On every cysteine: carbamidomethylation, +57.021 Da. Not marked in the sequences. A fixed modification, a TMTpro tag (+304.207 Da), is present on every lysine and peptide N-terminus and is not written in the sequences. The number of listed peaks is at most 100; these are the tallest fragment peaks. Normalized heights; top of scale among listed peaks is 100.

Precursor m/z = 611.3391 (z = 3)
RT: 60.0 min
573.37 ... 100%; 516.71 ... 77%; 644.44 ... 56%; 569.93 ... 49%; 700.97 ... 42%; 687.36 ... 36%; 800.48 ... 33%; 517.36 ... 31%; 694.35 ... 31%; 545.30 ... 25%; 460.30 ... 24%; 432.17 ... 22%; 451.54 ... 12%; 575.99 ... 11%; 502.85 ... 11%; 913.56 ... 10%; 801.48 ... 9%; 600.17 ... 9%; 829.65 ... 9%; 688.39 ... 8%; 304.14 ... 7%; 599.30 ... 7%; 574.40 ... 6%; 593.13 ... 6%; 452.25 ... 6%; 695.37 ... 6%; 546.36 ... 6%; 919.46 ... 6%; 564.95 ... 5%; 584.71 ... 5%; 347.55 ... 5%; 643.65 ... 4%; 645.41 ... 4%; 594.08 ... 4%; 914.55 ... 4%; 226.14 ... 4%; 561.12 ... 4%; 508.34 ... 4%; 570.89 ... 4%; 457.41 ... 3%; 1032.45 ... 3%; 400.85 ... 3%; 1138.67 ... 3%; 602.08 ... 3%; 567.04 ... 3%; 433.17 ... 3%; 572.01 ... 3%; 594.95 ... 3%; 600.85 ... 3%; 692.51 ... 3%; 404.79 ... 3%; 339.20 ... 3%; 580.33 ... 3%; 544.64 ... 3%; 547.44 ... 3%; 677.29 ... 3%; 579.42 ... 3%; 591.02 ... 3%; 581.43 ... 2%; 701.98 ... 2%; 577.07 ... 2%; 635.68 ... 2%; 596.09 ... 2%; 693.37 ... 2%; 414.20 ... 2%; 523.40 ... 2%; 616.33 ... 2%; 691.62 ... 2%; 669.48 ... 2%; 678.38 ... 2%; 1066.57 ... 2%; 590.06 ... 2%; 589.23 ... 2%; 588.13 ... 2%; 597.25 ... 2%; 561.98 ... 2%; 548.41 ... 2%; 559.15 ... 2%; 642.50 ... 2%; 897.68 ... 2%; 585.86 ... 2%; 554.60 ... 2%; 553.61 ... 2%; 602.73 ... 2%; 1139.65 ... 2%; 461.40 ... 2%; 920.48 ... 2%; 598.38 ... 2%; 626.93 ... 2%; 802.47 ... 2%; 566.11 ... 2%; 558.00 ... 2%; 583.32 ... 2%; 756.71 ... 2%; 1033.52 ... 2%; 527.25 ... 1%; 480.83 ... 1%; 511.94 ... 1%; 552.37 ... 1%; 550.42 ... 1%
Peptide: M[+15.9949]QNPQILAALQER (confidence 99%)
Modified residues: oxidation on M1 | Molecular formula: C72[13C]7H135N21[15N]2O24S | Calculated mass: 1830.9947 Da | Precursor error: +0.4 ppm | Share of listed intensity explained: 73% | Bonds covered: 11 of 12 | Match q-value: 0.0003 | Protein: Nucleosome assembly protein 1-like 1 (NAP1L1, P55209) | Protein positions: 43-55 | Protein's organism: Homo sapiens | Order not shown by the fragments: P4-Q5
Identified fragments:
b7++ 573.37
b6++ 516.71
b9++ 644.44
y10++ 569.93
b10++ 700.97
y6 687.36
y7 800.48
b3 694.35
y4 545.30
b5++ 460.30
y3 432.17
y8 913.56
y7 iso1 801.48
b8-H2O++ 600.17
b12++ 829.65
y6 iso1 688.39
y2 304.14
y5-NH3 599.30
b1 452.25
b3 iso1 695.37
y4 iso1 546.36
b5 919.46
y8 iso1 914.55
y8++ 457.41
b6 1032.45
y7++ 400.85
y10 1138.67
y3 iso1 433.17
b2 580.33
b3-NH3 677.29
y3-H2O 414.20
y5 616.33
y10 iso1 1139.65
b5 iso1 920.48
b6 iso1 1033.52

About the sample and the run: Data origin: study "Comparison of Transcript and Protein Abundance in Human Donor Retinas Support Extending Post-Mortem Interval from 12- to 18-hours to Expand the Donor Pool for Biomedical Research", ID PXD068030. The sample analysed here came from Homo sapiens. Digest: trypsin. The instrument was Orbitrap Eclipse, and the fragmentation method was CID. Fragment masses are of low resolution, good to about 0.5 m/z.